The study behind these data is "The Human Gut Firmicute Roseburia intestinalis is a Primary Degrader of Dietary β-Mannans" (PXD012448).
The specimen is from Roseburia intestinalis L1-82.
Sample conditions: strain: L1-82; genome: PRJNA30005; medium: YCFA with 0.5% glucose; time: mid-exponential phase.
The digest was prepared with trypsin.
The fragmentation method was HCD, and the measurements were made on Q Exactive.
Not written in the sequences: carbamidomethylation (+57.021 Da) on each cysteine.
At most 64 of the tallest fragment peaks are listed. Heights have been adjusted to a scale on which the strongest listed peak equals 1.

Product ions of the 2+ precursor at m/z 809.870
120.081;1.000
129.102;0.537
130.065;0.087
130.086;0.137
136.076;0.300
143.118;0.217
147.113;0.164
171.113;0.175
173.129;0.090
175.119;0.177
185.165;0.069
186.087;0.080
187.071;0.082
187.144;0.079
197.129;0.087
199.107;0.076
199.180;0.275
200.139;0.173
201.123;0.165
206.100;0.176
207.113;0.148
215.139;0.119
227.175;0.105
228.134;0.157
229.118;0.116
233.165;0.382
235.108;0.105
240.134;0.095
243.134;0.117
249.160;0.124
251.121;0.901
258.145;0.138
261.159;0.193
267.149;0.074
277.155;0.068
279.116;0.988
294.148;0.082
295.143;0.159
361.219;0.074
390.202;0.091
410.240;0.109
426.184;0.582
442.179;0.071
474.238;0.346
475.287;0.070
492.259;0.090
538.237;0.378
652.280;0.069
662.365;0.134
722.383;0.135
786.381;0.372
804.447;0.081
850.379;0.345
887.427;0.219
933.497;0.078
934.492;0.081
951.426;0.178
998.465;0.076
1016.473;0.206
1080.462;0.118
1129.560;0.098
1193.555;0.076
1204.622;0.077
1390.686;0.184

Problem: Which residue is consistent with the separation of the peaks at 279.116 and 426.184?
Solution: Observed 147.068, residue mass 147.068, matched to phenylalanine (F).

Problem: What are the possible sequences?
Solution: MFFIETPTNPM[Oxidation]M[Oxidation]K - 0.99

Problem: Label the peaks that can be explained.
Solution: {"y1": 147.113, "y2": 294.148, "y4": 538.237, "y5": 652.280, "y7": 850.379, "y8": 951.426, "y9": 1080.462, "y10": 1193.555, "b2": 279.116, "b3": 426.184, "y1-H2O": 129.102, "y1-NH3": 130.086, "y4-CH4SO": 474.238, "y7-CH4SO": 786.381, "y8-CH4SO": 887.427, "y9-CH4SO": 1016.473, "y10-CH4SO": 1129.560, "a2": 251.121, "internal FIE": 390.202, "Imm-F": 120.081}

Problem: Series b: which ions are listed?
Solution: b2 and b3.

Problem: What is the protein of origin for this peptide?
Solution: Cys/Met metabolism PLP-dependent enzyme (mccB, C7GD73), residues 152 to 164.

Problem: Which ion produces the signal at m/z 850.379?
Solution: At m/z 850.379: y7, corresponding to the last 7 residues (PTNPMMK), charge 1+.

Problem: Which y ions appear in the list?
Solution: y1, y2, y4, y5, y7, y8, y9 and y10.